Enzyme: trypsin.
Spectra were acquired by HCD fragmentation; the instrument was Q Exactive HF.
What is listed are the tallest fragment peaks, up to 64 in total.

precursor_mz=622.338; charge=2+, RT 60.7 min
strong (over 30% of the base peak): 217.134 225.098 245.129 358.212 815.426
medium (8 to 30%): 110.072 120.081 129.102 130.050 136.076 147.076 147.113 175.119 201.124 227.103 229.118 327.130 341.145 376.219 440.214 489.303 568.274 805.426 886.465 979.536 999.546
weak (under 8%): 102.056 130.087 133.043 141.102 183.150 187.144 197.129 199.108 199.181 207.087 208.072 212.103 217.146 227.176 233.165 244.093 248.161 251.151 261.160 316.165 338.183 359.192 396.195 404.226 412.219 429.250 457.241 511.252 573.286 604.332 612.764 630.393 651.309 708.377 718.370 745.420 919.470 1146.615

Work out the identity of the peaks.
- imm(F), 120.081
- y_1-H2O, 129.102
- y_1-NH3, 130.087
- y_1, 147.113
- int. DL-CO, 201.124
- int. PN, 212.103
- a_2, 217.134
- int. DL, 229.118
- int. FL-CO, 233.165
- b_2, 245.129
- y_2, 248.161
- int. FL, 261.160
- int. PND, 327.130
- b_3, 358.212
- y_3-NH3, 359.192
- y_3, 376.219
- b_4, 429.250
- int. PNDL, 440.214
- y_4, 489.303
- int. PNDLQ, 568.274
- y_5, 604.332
- y_6, 718.370
- y_7, 815.426
- y_8, 886.465
- y_9, 999.546
- y_10, 1146.615

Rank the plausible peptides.
PFLAPNDLQTK
Probability: 99%